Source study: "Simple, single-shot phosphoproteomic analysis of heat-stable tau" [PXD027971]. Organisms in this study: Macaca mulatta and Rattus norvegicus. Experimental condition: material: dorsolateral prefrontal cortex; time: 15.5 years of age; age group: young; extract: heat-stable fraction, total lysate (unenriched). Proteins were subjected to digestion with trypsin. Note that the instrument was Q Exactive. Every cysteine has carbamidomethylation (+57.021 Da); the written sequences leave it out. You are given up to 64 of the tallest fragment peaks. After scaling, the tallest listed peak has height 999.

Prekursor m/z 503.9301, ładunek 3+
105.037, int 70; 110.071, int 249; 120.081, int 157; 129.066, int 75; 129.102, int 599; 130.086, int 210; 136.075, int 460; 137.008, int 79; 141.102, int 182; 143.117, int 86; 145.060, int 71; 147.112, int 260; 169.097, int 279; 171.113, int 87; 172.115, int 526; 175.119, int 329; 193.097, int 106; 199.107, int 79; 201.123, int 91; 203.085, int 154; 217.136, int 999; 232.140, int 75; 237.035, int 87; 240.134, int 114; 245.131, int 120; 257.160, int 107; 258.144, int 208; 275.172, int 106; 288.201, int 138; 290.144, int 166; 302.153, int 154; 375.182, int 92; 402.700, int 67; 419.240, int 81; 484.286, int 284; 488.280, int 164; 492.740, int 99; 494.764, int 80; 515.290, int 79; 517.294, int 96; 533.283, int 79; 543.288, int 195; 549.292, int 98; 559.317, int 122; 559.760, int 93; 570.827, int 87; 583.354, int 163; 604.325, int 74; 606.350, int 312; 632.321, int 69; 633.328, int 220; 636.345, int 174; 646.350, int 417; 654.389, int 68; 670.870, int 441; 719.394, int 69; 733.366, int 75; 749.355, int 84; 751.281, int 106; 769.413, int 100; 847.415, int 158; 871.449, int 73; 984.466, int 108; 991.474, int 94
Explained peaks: y1 +K at 147.112, y2 +Q at 275.172, y4 +LE at 517.294, y5 +D at 632.321, y6 +T at 733.366, y7 +N at 847.415, y8 +H at 984.466, y8^2+ at 492.740, y9^2+ +L at 549.292, y11^2+ +PA at 633.328, b2 +MI at 245.131, y1-H2O at 129.102, y1-NH3 at 130.086, y2-H2O at 257.160, y2-NH3 at 258.144, a2 at 217.136, int PALH at 419.240, int PALHN at 533.283, imm. H at 110.071
Assignment: MIPALHNTDLEQK
Confidence in the match: 99%
Mods: none | Formula: C65H108N18O21S | Monoisotopic mass: 1508.7657 Da | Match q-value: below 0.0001 | Protein match: Protein phosphatase 1 regulatory subunit 17 (PPP1R17, G7MLJ2) | Protein positions: 100-112 | Taxon: Macaca mulatta | Neutral mass: 1508.768 Da